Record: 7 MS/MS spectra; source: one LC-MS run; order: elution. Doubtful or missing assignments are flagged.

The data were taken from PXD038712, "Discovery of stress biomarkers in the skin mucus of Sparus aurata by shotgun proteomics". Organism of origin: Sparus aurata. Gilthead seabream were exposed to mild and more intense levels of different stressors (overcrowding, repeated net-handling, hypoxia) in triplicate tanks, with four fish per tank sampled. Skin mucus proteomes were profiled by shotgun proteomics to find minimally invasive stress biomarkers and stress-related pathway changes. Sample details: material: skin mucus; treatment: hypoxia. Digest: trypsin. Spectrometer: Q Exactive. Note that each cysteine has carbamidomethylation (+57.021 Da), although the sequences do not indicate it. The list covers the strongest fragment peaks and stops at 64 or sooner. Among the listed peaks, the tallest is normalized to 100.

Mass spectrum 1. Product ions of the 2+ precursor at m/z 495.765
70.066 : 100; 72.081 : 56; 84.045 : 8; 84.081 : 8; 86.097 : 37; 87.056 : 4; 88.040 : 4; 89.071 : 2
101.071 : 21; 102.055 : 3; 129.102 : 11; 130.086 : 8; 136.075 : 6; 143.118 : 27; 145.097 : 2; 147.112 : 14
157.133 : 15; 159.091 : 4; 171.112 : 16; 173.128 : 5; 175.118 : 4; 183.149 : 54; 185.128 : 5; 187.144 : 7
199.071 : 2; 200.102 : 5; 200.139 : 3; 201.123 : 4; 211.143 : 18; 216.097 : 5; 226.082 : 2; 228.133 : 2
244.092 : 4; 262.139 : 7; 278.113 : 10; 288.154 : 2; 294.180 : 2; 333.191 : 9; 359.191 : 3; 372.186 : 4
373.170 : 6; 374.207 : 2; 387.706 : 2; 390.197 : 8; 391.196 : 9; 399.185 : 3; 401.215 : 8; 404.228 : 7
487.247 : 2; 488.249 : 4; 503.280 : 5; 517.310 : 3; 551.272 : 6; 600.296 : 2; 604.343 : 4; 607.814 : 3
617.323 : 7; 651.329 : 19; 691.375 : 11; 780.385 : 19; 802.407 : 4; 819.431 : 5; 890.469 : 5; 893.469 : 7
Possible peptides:
  PLYNIQDK - 99%
Annotation: {"70.066": "immonium P", "84.045": "immonium Q-NH3", "84.081": "immonium K-NH3", "86.097": "immonium L/I", "87.056": "immonium N", "88.040": "immonium D", "101.071": "immonium Q", "129.102": "y1-H2O", "130.086": "y1-NH3", "136.075": "immonium Y", "147.112": "y1", "183.149": "a2", "200.139": "int(NI-CO)", "211.143": "b2", "216.097": "int(QD-CO)", "228.133": "int(NI)", "244.092": "int(QD)", "262.139": "y2", "278.113": "int(YN)", "372.186": "y3-H2O", "373.170": "y3-NH3", "374.207": "b3", "390.197": "y3", "391.196": "int(LYN)", "487.247": "parent-NH3^2", "488.249": "b4", "503.280": "y4", "600.296": "y5-NH3", "617.323": "y5", "780.385": "y6", "893.469": "y7"}

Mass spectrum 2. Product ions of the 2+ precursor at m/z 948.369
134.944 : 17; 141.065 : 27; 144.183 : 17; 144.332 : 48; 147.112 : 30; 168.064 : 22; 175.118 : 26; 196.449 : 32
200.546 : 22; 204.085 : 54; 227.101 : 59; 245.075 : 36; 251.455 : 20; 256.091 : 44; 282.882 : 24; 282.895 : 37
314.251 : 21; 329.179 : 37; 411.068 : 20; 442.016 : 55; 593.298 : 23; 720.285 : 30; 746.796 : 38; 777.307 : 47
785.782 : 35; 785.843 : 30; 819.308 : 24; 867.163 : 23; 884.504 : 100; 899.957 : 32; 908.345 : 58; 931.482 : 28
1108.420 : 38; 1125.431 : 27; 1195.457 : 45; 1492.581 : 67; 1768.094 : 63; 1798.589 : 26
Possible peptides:
  GTDEPEASAEMGPDDDMK with an M+1 precursor - 90%
Annotation: {"141.065": "b2-H2O", "147.112": "y1", "256.091": "b3-H2O", "720.285": "y6", "746.796": "y14^2", "777.307": "y7", "908.345": "y8", "1108.420": "y10", "1195.457": "y11", "1492.581": "y14"}

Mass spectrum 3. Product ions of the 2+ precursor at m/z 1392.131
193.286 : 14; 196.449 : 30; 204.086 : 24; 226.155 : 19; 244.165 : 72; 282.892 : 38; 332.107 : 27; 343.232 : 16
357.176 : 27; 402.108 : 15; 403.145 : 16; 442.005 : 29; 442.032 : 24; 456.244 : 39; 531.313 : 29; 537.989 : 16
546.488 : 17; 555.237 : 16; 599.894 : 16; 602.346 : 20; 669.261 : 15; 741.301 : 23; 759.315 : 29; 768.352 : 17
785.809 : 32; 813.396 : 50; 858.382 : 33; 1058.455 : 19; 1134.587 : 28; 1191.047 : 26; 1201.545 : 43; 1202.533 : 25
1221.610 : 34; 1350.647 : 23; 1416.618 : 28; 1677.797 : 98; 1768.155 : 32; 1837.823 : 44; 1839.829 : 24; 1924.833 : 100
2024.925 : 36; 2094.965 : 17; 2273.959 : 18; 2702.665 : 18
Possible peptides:
  SEDAPSTAVSCPTEESTTMQAATSVPK with an M+1 precursor - 99%
Annotation: {"226.155": "y2-H2O", "244.165": "y2", "332.107": "b3", "343.232": "y3", "357.176": "int(APST)", "403.145": "b4", "456.244": "int(PSTAV)", "531.313": "y5", "602.346": "y6", "741.301": "b8-H2O", "759.315": "b8", "858.382": "b9", "1134.587": "y11", "1221.610": "y12", "1350.647": "y13", "1677.797": "y16", "1837.823": "y17", "1924.833": "y18", "2094.965": "y20"}

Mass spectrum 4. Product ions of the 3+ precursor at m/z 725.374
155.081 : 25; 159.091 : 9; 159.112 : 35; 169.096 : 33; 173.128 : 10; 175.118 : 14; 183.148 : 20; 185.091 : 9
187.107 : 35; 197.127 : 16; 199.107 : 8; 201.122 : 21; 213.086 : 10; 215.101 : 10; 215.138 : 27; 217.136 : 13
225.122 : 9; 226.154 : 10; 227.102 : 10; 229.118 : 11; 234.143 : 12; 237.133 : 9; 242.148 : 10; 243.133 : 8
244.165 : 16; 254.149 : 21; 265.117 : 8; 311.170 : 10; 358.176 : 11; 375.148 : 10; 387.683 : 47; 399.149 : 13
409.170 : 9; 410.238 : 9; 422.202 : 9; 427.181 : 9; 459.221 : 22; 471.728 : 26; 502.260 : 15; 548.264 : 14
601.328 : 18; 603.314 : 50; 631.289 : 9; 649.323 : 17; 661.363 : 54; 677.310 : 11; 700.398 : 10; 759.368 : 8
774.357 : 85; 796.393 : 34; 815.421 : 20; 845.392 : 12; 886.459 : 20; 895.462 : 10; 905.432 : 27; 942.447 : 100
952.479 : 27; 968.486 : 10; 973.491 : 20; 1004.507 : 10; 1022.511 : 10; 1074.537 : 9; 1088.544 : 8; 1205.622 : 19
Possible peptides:
  SVYTRSVIDPIPAPEGDAASK with an M+1 precursor - 90%
Annotation: {"159.112": "a2", "169.096": "b2-H2O", "187.107": "b2", "234.143": "y2", "387.683": "y8^2", "399.149": "int(PEGD)", "471.728": "y10^2", "502.260": "b9-H2O^2", "548.264": "y6", "677.310": "y7", "774.357": "y8", "845.392": "y9", "942.447": "y10", "1004.507": "b9-NH3"}

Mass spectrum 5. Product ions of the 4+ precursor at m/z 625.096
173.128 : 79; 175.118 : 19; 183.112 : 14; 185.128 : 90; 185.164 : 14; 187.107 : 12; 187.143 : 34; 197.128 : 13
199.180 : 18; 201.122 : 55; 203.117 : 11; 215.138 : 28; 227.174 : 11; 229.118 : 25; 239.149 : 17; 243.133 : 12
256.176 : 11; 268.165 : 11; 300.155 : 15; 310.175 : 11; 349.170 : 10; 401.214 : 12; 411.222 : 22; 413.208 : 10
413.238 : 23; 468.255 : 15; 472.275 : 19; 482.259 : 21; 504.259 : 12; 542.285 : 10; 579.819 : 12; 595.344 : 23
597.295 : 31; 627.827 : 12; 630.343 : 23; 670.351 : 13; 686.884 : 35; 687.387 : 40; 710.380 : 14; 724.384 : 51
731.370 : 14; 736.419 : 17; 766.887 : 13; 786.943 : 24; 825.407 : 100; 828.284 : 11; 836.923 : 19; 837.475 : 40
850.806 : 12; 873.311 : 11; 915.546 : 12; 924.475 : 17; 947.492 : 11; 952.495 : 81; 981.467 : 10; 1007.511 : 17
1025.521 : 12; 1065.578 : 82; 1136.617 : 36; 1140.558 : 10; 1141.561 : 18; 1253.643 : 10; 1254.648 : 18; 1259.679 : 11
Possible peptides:
  VRPDELDVTVLTDQGLKDELLK with an M+1 precursor - 99%
Annotation: {"187.143": "y3^2", "239.149": "b2-NH3", "256.176": "b2", "413.208": "b7^2", "468.255": "b4", "504.259": "b9-H2O^2", "579.819": "y10^2", "597.295": "b5", "630.343": "y11^2", "686.884": "y12^2", "687.387": "y12^2+i", "710.380": "b6", "736.419": "y13^2", "786.943": "y14^2", "825.407": "b7", "915.546": "y8", "924.475": "b8", "1007.511": "b9-H2O", "1025.521": "b9", "1259.679": "y11"}

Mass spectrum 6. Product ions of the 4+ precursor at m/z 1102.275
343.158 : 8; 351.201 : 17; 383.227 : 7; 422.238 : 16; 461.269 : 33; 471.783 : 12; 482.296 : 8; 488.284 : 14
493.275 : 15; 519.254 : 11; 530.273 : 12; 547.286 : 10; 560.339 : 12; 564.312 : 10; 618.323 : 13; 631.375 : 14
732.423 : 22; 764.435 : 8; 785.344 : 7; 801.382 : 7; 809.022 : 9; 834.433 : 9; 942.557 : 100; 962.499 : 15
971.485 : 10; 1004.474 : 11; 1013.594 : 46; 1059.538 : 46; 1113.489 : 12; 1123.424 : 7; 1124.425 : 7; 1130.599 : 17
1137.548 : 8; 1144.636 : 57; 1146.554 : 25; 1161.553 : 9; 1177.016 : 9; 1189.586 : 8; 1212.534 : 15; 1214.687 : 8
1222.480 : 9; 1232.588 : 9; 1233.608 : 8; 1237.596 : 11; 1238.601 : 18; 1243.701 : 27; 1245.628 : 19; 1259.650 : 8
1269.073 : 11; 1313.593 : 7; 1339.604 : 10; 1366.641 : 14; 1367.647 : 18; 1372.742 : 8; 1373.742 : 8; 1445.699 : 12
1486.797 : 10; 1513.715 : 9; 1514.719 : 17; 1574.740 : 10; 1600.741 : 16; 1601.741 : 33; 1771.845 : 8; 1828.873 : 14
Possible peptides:
  STFSSYDRDQSGTVEGHELQQAISAMGFNLSPQAMNVIMR with an M+3 precursor - 55%
Annotation: {"530.273": "y9^2", "834.433": "y7", "962.499": "y8", "1059.538": "y9", "1146.554": "y10", "1177.016": "b21^2", "1212.534": "b22^2", "1259.650": "y11", "1269.073": "b23^2", "1339.604": "b25-NH3^2", "1366.641": "b38^3"}

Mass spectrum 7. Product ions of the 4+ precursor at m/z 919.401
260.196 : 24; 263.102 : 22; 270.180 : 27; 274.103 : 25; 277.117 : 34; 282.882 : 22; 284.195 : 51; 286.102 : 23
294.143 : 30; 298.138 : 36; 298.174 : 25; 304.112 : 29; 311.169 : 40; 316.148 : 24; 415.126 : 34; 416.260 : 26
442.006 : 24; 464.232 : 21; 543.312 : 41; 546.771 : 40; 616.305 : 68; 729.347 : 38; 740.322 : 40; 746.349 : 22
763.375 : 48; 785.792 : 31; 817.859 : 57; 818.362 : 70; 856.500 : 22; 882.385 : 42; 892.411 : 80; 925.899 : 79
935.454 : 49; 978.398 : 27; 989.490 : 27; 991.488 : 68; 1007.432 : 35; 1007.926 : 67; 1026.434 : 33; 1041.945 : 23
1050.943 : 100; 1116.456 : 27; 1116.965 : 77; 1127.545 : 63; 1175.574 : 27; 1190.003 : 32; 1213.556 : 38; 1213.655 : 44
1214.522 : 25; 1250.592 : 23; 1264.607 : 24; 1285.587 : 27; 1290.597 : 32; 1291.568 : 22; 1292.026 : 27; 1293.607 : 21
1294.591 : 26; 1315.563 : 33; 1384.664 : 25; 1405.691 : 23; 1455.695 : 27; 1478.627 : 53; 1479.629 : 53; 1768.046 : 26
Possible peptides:
  NPVSFAFEVTSDFMSYSEGVYTSTHCHQTTDK with an M+2 precursor - 99%
Annotation: {"263.102": "int(DF)", "274.103": "int(SEG)", "277.117": "int(FE)", "286.102": "int(TSD-H2O)", "294.143": "b3-NH3", "304.112": "int(TSD)", "311.169": "b3", "464.232": "y4", "616.305": "b6", "729.347": "y6", "746.349": "b7-NH3", "763.375": "b7", "817.859": "y14^2", "818.362": "y14^2+i", "882.385": "y15^2", "892.411": "b8", "925.899": "y16^2", "991.488": "b9", "1007.432": "y17^2", "1007.926": "y17^2+i", "1026.434": "y8", "1041.945": "y18-H2O^2", "1050.943": "y18^2", "1116.456": "y19^2", "1116.965": "y19^2+i", "1190.003": "y20^2", "1214.522": "y10", "1294.591": "b12", "1315.563": "y11", "1478.627": "y12", "1479.629": "y12+i"}